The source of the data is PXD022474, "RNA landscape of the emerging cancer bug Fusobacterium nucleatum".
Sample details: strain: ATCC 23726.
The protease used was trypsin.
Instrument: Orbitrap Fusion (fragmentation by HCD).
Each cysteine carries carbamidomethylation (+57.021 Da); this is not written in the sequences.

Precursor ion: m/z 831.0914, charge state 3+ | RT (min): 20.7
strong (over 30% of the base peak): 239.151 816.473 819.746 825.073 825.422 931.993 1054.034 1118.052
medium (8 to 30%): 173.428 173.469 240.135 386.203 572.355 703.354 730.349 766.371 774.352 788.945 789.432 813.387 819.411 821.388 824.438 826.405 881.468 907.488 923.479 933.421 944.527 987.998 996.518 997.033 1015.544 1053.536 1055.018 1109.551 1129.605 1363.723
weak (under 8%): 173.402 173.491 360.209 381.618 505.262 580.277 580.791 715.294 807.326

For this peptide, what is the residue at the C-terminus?
Arginine (R)

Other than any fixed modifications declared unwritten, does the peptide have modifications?
No modification to report.

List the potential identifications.
#1 QKENETNAGRPHNAQPFLVGGAR 99%

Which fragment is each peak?
  239.151 b2-H2O
  240.135 b2-NH3
  360.209 y7++
  386.203 b3
  505.262 int. RPHN
  572.355 y6
  730.349 b6
  816.473 y8
  824.438 y16++
  825.073 prec-H2O+++
  825.422 prec-NH3+++
  881.468 y17++
  923.479 y18-NH3++
  931.993 y18++
  944.527 y9
  987.998 y19-NH3++
  996.518 y19++
  1053.536 y20++
  1054.034 y20++ iso1
  1109.551 y21-NH3++
  1118.052 y21++
  1129.605 y11
  1363.723 y13

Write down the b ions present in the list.
b3 and b6.

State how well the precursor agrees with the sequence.
That is an error of +1.9 ppm, since the calculated m/z is 831.0898.

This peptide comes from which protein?
Autotransporter beta-domain protein (HMPREF0397_1283, D5RDJ8), residues 363 to 385.

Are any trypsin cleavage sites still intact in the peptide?
Yes, 1: after K2.